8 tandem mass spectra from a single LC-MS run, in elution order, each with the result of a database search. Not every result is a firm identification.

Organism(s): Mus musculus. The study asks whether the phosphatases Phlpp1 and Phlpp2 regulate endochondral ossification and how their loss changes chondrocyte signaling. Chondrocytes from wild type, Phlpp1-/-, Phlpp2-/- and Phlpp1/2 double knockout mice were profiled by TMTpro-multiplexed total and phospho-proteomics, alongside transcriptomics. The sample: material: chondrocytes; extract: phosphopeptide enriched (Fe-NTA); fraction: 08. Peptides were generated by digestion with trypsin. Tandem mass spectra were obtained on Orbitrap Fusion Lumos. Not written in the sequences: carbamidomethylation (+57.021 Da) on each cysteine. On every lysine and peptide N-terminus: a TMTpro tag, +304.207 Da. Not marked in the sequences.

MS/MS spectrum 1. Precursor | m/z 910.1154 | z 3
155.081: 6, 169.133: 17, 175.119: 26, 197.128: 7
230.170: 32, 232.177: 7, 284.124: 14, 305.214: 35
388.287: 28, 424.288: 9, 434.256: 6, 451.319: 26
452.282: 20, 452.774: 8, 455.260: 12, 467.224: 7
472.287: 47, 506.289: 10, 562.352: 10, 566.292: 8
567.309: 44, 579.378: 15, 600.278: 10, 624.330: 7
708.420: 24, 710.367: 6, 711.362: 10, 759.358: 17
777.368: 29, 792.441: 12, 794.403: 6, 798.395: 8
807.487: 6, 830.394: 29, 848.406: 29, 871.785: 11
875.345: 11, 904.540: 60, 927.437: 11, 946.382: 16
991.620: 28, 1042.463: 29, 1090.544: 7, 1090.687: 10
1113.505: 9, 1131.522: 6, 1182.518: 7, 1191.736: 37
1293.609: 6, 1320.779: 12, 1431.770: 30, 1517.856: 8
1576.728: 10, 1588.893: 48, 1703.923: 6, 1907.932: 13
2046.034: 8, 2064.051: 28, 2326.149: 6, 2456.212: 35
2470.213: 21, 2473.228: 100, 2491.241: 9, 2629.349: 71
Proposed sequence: FN(+0.98)GSS(+79.97)EDASQETVSKPSLR 90%
Mods: deamidation on N2 and phosphorylation on S5 | Mass error: -0.2 ppm | Measured neutral mass: 2727.324 Da
Peak labels:
* 175.119 = y1
* 472.287 = y4
* 991.620 = y6
* 1090.687 = y7
* 1191.736 = y8
* 1320.779 = y9
* 452.282 = b1
* 567.309 = b2
* 624.330 = b3
* 711.362 = b4
* 455.260 = y4-NH3
* 1517.856 = y11-H2O
* 1588.893 = y12-H2O
* 1703.923 = y13-H2O
* 2064.051 = y17-H3PO4
* 1182.518 = b9-H3PO4
* 424.288 = a1
* 305.214 = whole tag

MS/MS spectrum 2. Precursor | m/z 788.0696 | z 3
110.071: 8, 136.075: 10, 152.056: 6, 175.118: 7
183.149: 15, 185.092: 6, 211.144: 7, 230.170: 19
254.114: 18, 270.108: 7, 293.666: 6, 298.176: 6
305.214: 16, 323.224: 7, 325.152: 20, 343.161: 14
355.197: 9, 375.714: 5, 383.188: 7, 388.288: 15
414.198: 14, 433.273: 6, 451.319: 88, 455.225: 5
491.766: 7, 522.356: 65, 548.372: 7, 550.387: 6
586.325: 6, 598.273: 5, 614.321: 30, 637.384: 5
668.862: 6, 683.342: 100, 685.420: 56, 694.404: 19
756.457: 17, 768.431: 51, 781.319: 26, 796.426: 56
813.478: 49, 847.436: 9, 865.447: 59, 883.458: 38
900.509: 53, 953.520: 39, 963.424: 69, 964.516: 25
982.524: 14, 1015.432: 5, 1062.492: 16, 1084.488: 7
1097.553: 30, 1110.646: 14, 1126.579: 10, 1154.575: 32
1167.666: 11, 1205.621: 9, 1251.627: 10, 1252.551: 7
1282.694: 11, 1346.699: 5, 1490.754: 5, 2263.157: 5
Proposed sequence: GDHSIS(+79.97)VN(+0.98)GPLSGAYAK 90%
Mods: phosphorylation on S6 and deamidation on N8 | Mass error: +0.3 ppm | Measured neutral mass: 2361.187 Da
Peak labels:
* 451.319 = y1
* 522.356 = y2
* 685.420 = y3
* 756.457 = y4
* 813.478 = y5
* 900.509 = y6
* 1110.646 = y8
* 1167.666 = y9
* 1282.694 = y10
* 614.321 = b3
* 598.273 = b8++
* 1252.551 = b9
* 683.342 = b4-H2O
* 796.426 = b5-H2O
* 883.458 = b6-H3PO4
* 963.424 = b6-H2O
* 982.524 = b7-H3PO4
* 1062.492 = b7-H2O
* 491.766 = b7-H3PO4++
* 1097.553 = b8-H3PO4
* 1154.575 = b9-H3PO4
* 1251.627 = b10-H3PO4
* 586.325 = a3
* 183.149 = int PL-CO
* 211.144 = int PL
* 270.108 = int N(+0.98)GP
* 298.176 = int PLS
* 355.197 = int GPLS
* 110.071 = Imm-H
* 136.075 = Imm-Y
* 305.214 = whole tag

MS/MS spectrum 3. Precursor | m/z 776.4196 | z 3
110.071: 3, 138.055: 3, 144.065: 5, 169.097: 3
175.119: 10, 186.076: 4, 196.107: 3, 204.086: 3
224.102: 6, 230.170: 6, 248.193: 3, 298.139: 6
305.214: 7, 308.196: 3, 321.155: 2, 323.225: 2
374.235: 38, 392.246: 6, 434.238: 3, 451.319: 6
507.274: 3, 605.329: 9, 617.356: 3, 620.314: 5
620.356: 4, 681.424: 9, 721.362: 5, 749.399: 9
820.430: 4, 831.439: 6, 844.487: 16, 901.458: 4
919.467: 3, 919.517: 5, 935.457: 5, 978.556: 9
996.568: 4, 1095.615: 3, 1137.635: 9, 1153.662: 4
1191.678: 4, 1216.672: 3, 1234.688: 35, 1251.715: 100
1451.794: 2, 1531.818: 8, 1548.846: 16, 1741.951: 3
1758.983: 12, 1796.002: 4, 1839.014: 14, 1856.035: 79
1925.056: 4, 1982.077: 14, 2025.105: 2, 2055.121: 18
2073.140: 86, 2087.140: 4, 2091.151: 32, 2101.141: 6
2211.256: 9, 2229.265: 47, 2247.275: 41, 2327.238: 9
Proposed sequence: S(+79.97)PPLPAEPPGRPLSATLSR 90%
Mods: phosphorylation on S1 | Mass error: -0.0 ppm | Measured neutral mass: 2326.237 Da
Peak labels:
* 175.119 = y1
* 844.487 = y8
* 1251.715 = y12
* 1451.794 = y14
* 1548.846 = y15
* 1758.983 = y17
* 1856.035 = y18
* 1137.635 = y11-NH3
* 1234.688 = y12-NH3
* 617.356 = y12-H2O++
* 1531.818 = y15-NH3
* 1741.951 = y17-NH3
* 1839.014 = y18-NH3
* 919.517 = y18-H2O++
* 681.424 = b4-H3PO4
* 978.556 = b7-H3PO4
* 2327.238 = precursor
* 169.097 = int PA
* 298.139 = int PAE
* 308.196 = int PPL
* 605.329 = int PPLPAE
* 305.214 = whole tag

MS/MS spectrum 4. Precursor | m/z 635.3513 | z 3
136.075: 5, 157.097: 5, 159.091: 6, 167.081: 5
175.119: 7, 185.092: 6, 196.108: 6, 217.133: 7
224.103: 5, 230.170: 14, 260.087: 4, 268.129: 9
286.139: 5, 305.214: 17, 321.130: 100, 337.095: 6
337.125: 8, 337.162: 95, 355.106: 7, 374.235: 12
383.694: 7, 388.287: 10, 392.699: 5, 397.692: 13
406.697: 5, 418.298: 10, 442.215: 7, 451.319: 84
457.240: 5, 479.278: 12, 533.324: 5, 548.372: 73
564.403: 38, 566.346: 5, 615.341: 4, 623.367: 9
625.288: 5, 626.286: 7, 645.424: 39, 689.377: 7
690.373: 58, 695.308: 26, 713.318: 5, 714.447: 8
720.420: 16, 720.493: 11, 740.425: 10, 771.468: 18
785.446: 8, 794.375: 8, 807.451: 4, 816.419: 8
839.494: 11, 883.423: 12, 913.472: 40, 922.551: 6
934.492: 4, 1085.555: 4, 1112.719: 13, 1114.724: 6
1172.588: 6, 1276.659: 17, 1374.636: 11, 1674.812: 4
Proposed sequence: S(+79.97)PGSVAVSN(+0.98)GVIK 80%
Measured neutral mass: 1903.032 Da
Peak labels:
* 451.319 = y1
* 564.403 = y2
* 720.493 = y4
* 922.551 = y6
* 626.286 = b3
* 713.318 = b4
* 883.423 = b6
* 615.341 = b4-H3PO4
* 695.308 = b4-H2O
* 794.375 = b5-H2O
* 785.446 = b6-H3PO4
* 260.087 = int SN(+0.98)G
* 305.214 = whole tag

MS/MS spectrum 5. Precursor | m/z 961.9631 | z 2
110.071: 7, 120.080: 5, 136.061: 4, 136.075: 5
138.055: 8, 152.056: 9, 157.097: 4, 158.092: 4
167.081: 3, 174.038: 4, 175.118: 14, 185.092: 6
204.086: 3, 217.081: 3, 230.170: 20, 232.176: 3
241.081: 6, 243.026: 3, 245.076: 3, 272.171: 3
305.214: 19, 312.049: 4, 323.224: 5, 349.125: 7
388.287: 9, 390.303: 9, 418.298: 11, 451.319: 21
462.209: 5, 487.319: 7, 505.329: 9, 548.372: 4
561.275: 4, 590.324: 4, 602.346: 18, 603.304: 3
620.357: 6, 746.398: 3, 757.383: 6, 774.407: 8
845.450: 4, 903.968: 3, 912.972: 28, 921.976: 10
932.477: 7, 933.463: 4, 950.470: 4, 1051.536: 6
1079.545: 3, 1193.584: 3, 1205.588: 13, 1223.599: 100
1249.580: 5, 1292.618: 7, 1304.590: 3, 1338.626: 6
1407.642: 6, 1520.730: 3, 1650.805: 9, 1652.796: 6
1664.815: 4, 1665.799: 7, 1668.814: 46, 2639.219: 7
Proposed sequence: LS(+79.97)N(+0.98)GSFSAPSLTNSR 90%
Mods: phosphorylation on S2 and deamidation on N3 | Mass error: +0.5 ppm | Measured neutral mass: 1921.912 Da
Peak labels:
* 175.118 = y1
* 590.324 = y5
* 774.407 = y7
* 845.450 = y8
* 932.477 = y9
* 1079.545 = y10
* 1223.599 = y12
* 1338.626 = y13
* 418.298 = b1
* 158.092 = y1-NH3
* 757.383 = y7-NH3
* 1205.588 = y12-H2O
* 1407.642 = y14-H3PO4
* 487.319 = b2-H3PO4
* 602.346 = b3-H3PO4
* 746.398 = b5-H3PO4
* 1051.536 = b8-H3PO4
* 390.303 = a1
* 912.972 = precursor-H3PO4++
* 157.097 = int PS-CO
* 167.081 = int PS-H2O
* 185.092 = int PS
* 120.080 = Imm-F
* 305.214 = whole tag

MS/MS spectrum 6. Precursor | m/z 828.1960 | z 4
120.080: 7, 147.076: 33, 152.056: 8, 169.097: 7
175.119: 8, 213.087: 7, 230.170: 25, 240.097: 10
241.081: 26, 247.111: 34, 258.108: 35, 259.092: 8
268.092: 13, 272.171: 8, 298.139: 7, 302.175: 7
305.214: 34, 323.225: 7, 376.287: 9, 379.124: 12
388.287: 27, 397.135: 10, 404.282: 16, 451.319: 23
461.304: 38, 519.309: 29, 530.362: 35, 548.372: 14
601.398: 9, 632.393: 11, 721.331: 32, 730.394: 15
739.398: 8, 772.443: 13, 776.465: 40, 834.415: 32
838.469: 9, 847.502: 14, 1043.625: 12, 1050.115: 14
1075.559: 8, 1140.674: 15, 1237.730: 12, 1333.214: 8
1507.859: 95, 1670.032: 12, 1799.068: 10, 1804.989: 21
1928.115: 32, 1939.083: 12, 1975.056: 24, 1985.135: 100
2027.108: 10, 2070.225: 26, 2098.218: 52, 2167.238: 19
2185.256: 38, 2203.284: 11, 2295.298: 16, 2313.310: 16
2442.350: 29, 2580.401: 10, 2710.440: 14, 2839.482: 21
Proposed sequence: ADDDIIQKPAETS(+79.97)PPPVAPKPM 85%; ADDDIIQKPAET(+79.97)SPPPVAPKPM 15%
Mods: phosphorylation on S13 | Mass error: -0.0 ppm | Measured neutral mass: 3308.755 Da
Peak labels for the leading candidate:
* 247.111 = y2
* 776.465 = y4
* 847.502 = y5
* 1043.625 = y7
* 1140.674 = y8
* 1237.730 = y9
* 721.331 = b4
* 834.415 = b5
* 1075.559 = b7
* 1507.859 = b8
* 1804.989 = b11
* 1975.056 = b13-H3PO4
* 298.139 = int PAE
* 601.398 = int KPA
* 305.214 = whole tag

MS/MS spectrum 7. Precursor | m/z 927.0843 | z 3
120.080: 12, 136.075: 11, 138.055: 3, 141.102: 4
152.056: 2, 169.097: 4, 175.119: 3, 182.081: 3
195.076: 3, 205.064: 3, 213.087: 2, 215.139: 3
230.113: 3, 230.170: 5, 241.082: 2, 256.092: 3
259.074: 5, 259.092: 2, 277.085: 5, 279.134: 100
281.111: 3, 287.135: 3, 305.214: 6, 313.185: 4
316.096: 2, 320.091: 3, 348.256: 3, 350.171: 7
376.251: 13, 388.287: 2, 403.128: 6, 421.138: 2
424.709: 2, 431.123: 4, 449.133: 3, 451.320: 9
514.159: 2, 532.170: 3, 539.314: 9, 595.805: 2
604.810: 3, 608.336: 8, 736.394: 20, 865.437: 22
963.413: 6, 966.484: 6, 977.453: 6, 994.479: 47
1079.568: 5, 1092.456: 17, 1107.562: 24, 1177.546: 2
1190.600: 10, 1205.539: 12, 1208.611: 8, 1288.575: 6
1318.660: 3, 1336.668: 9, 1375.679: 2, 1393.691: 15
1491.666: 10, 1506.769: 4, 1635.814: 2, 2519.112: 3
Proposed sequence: AYS(+79.97)QEEITQGLEM(+15.99)GDTLYAPY 99%
Mods: phosphorylation on S3 and oxidation on M13 | Mass error: +0.1 ppm | Measured neutral mass: 2778.231 Da
Peak labels:
* 182.081 = y1
* 279.134 = y2
* 350.171 = y3
* 1288.575 = y11
* 376.251 = b1
* 539.314 = b2
* 963.413 = b5
* 1092.456 = b6
* 1205.539 = b7
* 1491.666 = b10
* 608.336 = b3-H3PO4
* 736.394 = b4-H3PO4
* 865.437 = b5-H3PO4
* 994.479 = b6-H3PO4
* 1107.562 = b7-H3PO4
* 1208.611 = b8-H3PO4
* 1336.668 = b9-H3PO4
* 1393.691 = b10-H3PO4
* 1506.769 = b11-H3PO4
* 1635.814 = b12-H3PO4
* 348.256 = a1
* 1177.546 = a7
* 141.102 = int AP-CO
* 169.097 = int AP
* 205.064 = int M(+15.99)G
* 215.139 = int IT
* 230.113 = int TQ
* 241.082 = int EE-H2O
* 259.074 = int EM(+15.99)-H2O
* 259.092 = int EE
* 277.085 = int EM(+15.99)
* 287.135 = int TQG
* 320.091 = int M(+15.99)GD
* 421.138 = int M(+15.99)GDT
* 449.133 = int EM(+15.99)GD
* 136.075 = Imm-Y
* 305.214 = whole tag

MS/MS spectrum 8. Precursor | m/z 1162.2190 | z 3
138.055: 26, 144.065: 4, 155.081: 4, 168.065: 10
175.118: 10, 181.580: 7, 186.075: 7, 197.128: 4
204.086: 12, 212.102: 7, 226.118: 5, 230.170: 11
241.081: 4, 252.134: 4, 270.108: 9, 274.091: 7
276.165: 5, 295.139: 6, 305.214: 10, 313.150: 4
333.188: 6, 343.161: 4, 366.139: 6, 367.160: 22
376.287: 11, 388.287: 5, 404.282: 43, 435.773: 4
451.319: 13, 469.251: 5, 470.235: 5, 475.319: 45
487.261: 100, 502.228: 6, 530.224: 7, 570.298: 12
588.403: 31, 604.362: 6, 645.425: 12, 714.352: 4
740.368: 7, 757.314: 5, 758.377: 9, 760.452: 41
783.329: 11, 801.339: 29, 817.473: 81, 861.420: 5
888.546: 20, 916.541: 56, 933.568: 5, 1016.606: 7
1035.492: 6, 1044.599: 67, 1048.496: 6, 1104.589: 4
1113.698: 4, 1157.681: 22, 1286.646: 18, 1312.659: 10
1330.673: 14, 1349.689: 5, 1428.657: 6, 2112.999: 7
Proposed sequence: VALGDGVQLPPGDYSTT(+79.97)PGGTLFSTT(+79.97)PGGTR with an M+1 precursor 35%; VALGDGVQLPPGDY(+79.97)STTPGGTLFSTT(+79.97)PGGTR with an M+1 precursor 25%; VALGDGVQLPPGDYS(+79.97)TTPGGTLFSTT(+79.97)PGGTR with an M+1 precursor 15%; VALGDGVQLPPGDYST(+79.97)TPGGTLFSTT(+79.97)PGGTR with an M+1 precursor 10%
Measured neutral mass: 3483.635 Da (M+1 peak)
Peak labels for the leading candidate:
* 175.118 = y1
* 276.165 = y2
* 333.188 = y3
* 487.261 = y5
* 1428.657 = y14
* 404.282 = b1
* 475.319 = b2
* 588.403 = b3
* 645.425 = b4
* 760.452 = b5
* 817.473 = b6
* 916.541 = b7
* 1044.599 = b8
* 1157.681 = b9
* 469.251 = y5-H2O
* 470.235 = y5-NH3
* 570.298 = y6-H3PO4
* 758.377 = y8-H3PO4
* 1330.673 = y14-H3PO4
* 376.287 = a1
* 888.546 = a7
* 1016.606 = a8
* 155.081 = int PG
* 212.102 = int PGG
* 252.134 = int PPG
* 270.108 = int PGD
* 313.150 = int PGGT
* 343.161 = int LGDG
* 367.160 = int PPGD
* 530.224 = int PPGDY
* 305.214 = whole tag